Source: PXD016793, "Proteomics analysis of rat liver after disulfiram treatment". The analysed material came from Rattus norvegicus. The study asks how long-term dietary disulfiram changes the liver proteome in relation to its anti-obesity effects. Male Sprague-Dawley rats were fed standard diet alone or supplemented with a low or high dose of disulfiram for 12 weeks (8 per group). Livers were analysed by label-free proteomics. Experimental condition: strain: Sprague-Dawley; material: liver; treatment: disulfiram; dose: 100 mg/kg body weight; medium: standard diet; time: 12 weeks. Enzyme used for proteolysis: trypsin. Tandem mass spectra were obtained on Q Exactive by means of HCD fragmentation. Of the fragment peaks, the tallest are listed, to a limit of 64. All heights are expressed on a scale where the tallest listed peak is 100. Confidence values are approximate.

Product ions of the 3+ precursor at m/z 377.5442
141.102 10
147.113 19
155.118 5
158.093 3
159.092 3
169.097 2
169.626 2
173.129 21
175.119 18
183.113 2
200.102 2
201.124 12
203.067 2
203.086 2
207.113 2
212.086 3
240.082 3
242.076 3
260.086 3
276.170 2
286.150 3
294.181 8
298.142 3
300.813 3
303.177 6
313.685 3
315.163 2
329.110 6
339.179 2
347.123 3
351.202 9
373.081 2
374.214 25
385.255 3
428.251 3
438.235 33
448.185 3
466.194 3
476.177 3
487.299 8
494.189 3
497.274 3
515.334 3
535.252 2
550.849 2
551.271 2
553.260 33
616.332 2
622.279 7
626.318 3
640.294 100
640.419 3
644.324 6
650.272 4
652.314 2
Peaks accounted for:
175.119  y1+ +R
303.177  y2+ +Q
374.214  y3+ +A
487.299  y4+ +I
616.332  y5+ +E
315.163  b2+ +K[Carbamidomethyl]E
428.251  b3+ +L
644.324  b5+ +SE
158.093  y1-NH3+
286.150  y2-NH3+
298.142  b2-NH3+
497.274  b4-H2O+
626.318  b5-H2O+
Top candidate: K[Carbamidomethyl]ELSEIAQR
Confidence: unlikely, 35%
Lower-ranked matches: [Carbamidomethyl]-KELSEIAQR (unlikely, 35%); another sequence or form (unlikely, 30%)
Observed mass: 1129.611 Da